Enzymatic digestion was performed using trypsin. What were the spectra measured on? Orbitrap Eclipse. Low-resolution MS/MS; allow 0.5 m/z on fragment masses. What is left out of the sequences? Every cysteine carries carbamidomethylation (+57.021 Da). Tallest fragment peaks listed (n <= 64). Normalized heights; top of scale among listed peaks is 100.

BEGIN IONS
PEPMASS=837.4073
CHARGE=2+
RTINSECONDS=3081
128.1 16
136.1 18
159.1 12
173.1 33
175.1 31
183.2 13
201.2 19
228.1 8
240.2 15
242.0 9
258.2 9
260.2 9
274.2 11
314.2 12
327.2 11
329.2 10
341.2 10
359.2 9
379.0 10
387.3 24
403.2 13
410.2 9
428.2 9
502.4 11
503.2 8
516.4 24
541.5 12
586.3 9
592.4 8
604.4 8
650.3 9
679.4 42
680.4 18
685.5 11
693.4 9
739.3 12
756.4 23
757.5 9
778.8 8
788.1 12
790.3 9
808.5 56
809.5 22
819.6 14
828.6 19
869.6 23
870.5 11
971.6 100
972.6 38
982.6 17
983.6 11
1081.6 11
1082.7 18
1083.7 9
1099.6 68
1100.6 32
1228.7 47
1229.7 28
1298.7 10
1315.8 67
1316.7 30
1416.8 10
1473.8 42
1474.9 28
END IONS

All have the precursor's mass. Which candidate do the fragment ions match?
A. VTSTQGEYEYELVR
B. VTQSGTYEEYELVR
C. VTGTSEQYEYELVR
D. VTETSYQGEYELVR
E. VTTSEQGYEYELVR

C, peptide VTGTSEQYEYELVR. Matching the b and y ions to the spectrum gives 12 for A, 11 for B, 16 for C, 10 for D and 10 for E.

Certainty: very strong, 99%
Fragment assignments: 175.1 = y(1); 274.2 = y(2); 387.3 = y(3); 516.4 = y(4); 679.4 = y(5); 808.5 = y(6); 971.6 = y(7); 1099.6 = y(8); 1228.7 = y(9); 1315.8 = y(10); 1416.8 = y(11); 1473.8 = y(12); 788.1 = y(13)²⁺; 201.2 = b(2); 258.2 = b(3); 359.2 = b(4); 1081.6 = y(8)-H2O; 541.5 = y(8)-H2O²⁺; 1298.7 = y(10)-NH3; 183.2 = b(2)-H2O; 240.2 = b(3)-H2O; 341.2 = b(4)-H2O; 173.1 = a(2); 828.6 = precursor-H2O²⁺; 136.1 = Imm-Y; 680.4 = y(5) isotope; 809.5 = y(6) isotope; 972.6 = y(7) isotope; 1100.6 = y(8) isotope; 1229.7 = y(9) isotope; 1316.7 = y(10) isotope; 1474.9 = y(12) isotope